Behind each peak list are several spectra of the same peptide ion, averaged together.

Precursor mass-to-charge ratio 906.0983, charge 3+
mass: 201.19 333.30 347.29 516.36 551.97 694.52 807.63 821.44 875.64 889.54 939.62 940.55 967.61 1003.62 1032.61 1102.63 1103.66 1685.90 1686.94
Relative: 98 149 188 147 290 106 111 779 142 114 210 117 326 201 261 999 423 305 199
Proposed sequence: RM[Oxidation]EM[Oxidation]IQPIPDIEEPSGQEGAELSK
Reliability: 60%
Annotation: 347.29 is y3; 1102.63 is y11; 551.97 is y11²⁺; 1685.90 is y16; 821.44 is b6; 516.36 is b8²⁺; 807.63 is b13²⁺; 939.62 is y18-H2O²⁺; 1003.62 is y19-H2O²⁺ or a8; 1103.66 is y11 isotope; 1686.94 is y16 isotope

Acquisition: The sample derives from Zea mays. Fragmentation = HCD. Fragment m/z values are accurate only to about 0.5.